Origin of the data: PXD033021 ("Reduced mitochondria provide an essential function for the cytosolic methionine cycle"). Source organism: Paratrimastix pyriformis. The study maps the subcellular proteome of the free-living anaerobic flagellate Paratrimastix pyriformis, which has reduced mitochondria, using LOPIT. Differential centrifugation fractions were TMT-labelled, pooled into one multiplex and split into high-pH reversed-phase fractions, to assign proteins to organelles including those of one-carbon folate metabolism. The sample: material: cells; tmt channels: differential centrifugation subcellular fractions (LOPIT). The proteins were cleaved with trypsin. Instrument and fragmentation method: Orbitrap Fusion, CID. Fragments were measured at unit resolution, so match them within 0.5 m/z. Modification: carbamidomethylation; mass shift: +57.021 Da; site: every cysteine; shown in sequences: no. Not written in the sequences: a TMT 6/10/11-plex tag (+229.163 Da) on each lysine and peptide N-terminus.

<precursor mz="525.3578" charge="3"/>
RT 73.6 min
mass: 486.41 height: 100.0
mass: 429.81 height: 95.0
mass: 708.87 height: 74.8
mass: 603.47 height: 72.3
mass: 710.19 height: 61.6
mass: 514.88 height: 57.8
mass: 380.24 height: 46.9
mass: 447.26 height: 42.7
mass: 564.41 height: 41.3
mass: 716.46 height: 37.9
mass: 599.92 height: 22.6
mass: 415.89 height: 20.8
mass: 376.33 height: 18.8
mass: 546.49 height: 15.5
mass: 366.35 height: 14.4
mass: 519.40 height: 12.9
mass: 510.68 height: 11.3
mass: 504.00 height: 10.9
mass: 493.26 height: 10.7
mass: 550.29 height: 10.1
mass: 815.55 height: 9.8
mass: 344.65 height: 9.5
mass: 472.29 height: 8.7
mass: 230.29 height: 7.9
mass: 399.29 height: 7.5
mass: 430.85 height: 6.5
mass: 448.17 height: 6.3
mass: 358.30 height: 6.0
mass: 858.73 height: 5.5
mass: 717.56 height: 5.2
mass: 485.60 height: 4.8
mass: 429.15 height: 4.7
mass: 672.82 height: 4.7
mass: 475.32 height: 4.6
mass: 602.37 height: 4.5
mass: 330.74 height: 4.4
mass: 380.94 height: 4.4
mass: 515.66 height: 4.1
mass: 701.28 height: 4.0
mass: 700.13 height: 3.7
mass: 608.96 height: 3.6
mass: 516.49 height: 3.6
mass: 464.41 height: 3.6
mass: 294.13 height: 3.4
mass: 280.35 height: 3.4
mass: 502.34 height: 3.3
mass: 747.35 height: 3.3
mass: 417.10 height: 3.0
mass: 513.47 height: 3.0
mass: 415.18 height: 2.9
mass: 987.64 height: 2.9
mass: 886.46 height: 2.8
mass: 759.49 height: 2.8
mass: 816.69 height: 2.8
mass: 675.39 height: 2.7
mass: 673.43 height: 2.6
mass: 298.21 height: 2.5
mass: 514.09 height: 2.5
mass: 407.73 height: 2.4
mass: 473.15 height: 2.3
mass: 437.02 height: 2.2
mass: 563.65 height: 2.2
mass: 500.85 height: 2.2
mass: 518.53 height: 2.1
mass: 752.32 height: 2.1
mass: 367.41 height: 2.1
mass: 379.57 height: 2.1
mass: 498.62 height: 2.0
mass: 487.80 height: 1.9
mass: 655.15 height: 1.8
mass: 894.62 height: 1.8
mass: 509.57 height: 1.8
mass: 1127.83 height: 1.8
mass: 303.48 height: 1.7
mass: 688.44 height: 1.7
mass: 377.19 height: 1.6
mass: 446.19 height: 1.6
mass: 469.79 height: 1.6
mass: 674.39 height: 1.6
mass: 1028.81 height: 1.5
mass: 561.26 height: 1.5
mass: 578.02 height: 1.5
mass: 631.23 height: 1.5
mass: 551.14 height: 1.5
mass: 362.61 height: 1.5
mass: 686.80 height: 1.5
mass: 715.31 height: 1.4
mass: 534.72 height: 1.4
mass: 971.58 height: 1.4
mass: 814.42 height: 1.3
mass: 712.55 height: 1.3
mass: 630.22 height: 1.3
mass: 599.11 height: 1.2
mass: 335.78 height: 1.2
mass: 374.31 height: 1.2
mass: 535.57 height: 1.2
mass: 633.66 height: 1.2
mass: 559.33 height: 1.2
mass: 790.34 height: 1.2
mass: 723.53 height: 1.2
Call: KTAVLGVAK (99%)
Chemical formula: C64[13C]12H135N14[15N]3O17
Theoretical neutral mass: 1573.0535 Da
Mass error: -1.3 ppm
Intensity explained: 61%
Backbone bonds with an ion: 8 of 8
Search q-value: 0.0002
From protein: Adaptor protein complex 1/2 (AP-1/2) (PAPYR_2423, A0ABQ8UQC8)
Residues whose order the peaks leave open: none
Annotated peaks:
344.65 b(2)++
358.30 y(1)-H2O
376.33 y(1)
377.19 y(1) iso1
380.24 b(3)++
429.81 b(4)++
447.26 y(2)
448.17 y(2) iso1
486.41 b(5)++
514.88 b(6)++
519.40 parent-H2O+++
546.49 y(3)
564.41 b(7)++
599.92 b(8)++
603.47 y(4)
716.46 y(5)
717.56 y(5) iso1
759.49 b(3)
815.55 y(6)
816.69 y(6) iso1
858.73 b(4)
987.64 y(8)